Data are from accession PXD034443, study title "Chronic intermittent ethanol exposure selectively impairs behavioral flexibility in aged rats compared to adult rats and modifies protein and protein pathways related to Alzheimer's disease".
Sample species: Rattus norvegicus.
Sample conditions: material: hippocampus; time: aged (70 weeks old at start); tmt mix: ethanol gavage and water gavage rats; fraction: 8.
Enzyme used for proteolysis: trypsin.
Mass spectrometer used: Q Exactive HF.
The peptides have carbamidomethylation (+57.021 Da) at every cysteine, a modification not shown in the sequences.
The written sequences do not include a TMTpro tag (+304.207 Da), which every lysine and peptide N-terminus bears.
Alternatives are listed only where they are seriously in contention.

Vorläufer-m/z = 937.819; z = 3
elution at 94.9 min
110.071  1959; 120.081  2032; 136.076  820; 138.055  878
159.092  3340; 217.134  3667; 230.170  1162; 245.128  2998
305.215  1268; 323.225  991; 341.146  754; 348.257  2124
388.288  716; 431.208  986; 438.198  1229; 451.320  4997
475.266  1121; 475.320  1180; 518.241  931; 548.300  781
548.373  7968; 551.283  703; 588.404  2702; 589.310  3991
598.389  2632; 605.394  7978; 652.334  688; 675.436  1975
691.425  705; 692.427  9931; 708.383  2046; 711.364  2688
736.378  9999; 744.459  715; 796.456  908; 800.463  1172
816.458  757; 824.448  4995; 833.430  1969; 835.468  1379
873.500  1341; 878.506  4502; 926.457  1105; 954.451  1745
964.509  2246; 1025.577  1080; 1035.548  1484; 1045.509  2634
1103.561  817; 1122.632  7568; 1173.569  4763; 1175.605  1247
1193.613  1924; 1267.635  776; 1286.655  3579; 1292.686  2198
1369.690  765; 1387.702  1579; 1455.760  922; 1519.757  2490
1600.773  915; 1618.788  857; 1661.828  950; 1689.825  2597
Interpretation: GILSCEASAVPM[+15.9949]AEFQW[+15.9949]FK, probability 85%; else GILSCEASAVP[+15.9949]MAEFQW[+15.9949]FK, probability 5%
These differ only in where the modification sits.
Mods: oxidation on M12 and oxidation on W17 | Chemical formula: C115[13C]14H197N25[15N]4O36S2 | Matched intensity: 23% | Backbone bonds with an ion: 11 of 18 | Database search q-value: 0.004 | Observed mass: 2810.435 Da
Fragment assignments for the leading candidate: {"y1": 451.32, "y2": 598.39, "y3": 800.46, "y9": 1519.76, "b2": 475.32, "b3": 588.40, "b4": 675.44, "b5": 835.47, "b6": 964.51, "b7": 1035.55, "b9": 1193.61, "b10": 1292.69, "y9-CH4SO": 1455.76, "b9-H2O": 1175.61, "Imm-F": 120.08, "Imm-W": 159.09, "tag ion": 305.22}